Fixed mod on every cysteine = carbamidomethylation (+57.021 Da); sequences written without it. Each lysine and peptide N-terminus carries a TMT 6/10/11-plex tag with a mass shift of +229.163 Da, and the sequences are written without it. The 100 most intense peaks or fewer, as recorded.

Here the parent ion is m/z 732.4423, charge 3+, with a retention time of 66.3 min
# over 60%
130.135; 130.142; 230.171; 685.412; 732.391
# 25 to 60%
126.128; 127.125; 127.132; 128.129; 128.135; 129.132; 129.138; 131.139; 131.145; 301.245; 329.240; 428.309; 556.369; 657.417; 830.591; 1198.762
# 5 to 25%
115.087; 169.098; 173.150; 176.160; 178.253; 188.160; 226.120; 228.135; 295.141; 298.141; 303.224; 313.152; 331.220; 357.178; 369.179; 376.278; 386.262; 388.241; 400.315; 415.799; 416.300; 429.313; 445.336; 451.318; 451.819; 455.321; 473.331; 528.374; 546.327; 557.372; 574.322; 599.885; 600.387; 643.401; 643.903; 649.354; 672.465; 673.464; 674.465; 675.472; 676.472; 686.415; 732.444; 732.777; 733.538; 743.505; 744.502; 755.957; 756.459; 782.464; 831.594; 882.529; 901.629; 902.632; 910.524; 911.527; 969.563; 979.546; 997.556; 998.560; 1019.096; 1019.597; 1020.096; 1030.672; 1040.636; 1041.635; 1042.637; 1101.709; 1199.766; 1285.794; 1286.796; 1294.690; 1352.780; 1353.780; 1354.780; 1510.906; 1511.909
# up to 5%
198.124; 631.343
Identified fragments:
  126.128 tag reporter
  127.125 tag reporter
  127.132 tag reporter
  128.129 tag reporter
  128.135 tag reporter
  129.132 tag reporter
  129.138 tag reporter
  130.135 tag reporter
  130.142 tag reporter
  131.139 tag reporter
  131.145 tag reporter
  169.098 int PA
  198.124 int PQ-CO
  226.120 int PQ
  228.135 int VQ
  230.171 tag ion
  295.141 int PQS-H2O
  298.141 int PAE
  301.245 a1+
  313.152 int PQS
  329.240 b1+
  357.178 int VQE
  369.179 int PAEA
  376.278 y1+
  400.315 a2+
  415.799 y3++
  416.300 y3++ isotope
  428.309 b2+
  429.313 b2+ isotope
  451.318 y4++
  451.819 y4++ isotope
  455.321 int PK
  528.374 a3+
  556.369 b3+
  557.372 b3+ isotope
  599.885 y7++
  600.387 y7++ isotope
  643.401 y8++
  643.903 y8++ isotope
  657.417 a4+
  685.412 b4+
  686.415 b4+ isotope
  732.444 precursor+++
  732.777 precursor+++ isotope
  755.957 y10++
  756.459 y10++ isotope
  782.464 b5+
  830.591 y3+
  831.594 y3+ isotope
  882.529 a6+
  901.629 y4+
  902.632 y4+ isotope
  910.524 b6+
  911.527 b6+ isotope
  969.563 a7+
  979.546 b7-H2O+
  997.556 b7+
  998.560 b7+ isotope
  1030.672 y5+
  1101.709 y6+
  1198.762 y7+
  1199.766 y7+ isotope
  1285.794 y8+
  1286.796 y8+ isotope
  1294.690 b10+
  1510.906 y10+
  1511.909 y10+ isotope
Candidates, best first:
1. VVQEPQSPAEAPKK	very high
PTMs: only the fixed ones | Monoisotopic mass: 2194.2930 Da | Mass error: +5.5 ppm | Explained intensity: 81% | Backbone bonds with an ion: 12 of 13 | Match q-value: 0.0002 | Taxon: Desulfitobacterium hafniense | Order not fixed by the main ion series: P12-K13

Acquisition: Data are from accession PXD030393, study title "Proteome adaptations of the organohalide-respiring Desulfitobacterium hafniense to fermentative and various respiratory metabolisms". Sampled organism(s): Desulfitobacterium hafniense DCB-2. The sample: strain: DCB-2; material: cells; extract: OFF-Gel peptide fraction; fraction: 07. The digesting enzyme was trypsin. Instrument = Orbitrap Fusion Lumos; fragmentation = HCD.